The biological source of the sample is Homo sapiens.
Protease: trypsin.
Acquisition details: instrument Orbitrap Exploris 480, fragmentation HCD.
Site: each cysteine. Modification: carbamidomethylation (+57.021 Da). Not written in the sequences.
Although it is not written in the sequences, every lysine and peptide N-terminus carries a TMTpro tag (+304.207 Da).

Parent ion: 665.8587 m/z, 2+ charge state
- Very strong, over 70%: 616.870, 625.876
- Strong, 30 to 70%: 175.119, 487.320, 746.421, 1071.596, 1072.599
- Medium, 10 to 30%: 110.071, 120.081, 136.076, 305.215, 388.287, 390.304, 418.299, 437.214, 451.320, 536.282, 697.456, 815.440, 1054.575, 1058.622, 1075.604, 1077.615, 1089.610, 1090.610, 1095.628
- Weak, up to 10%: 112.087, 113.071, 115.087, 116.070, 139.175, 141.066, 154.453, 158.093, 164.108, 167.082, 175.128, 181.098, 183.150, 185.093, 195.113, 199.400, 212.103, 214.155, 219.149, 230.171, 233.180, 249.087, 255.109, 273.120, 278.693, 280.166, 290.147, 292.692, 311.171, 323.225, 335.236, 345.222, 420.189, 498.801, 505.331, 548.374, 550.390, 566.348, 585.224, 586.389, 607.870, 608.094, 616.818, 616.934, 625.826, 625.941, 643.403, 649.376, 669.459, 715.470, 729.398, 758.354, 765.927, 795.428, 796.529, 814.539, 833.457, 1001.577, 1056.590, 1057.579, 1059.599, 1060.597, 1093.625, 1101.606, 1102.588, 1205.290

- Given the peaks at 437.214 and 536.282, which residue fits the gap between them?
  Delta = 99.068; match: valine (V) (residue mass 99.068).

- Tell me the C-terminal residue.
  Arginine (R).

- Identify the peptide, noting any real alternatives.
  IS[Phospho]PIVFDR
Estimated confidence: 0.99

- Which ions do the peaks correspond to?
  imm R-NH3 = 112.087, imm F = 120.081, y1-NH3 = 158.093, y1 = 175.119, y2-NH3 = 273.120, y2 = 290.147, intact tag = 305.215, a1 = 390.304, b1 = 418.299, y3-NH3 = 420.189, y3 = 437.214, b2-H3PO4 = 487.320, y4 = 536.282, p-H3PO4++ = 616.870, y5 = 649.376, b4-H3PO4 = 697.456, y6-NH3 = 729.398, y6 = 746.421, b4 = 795.428, b5-H3PO4 = 796.529, y7-H3PO4 = 815.440, b7-H3PO4 = 1058.622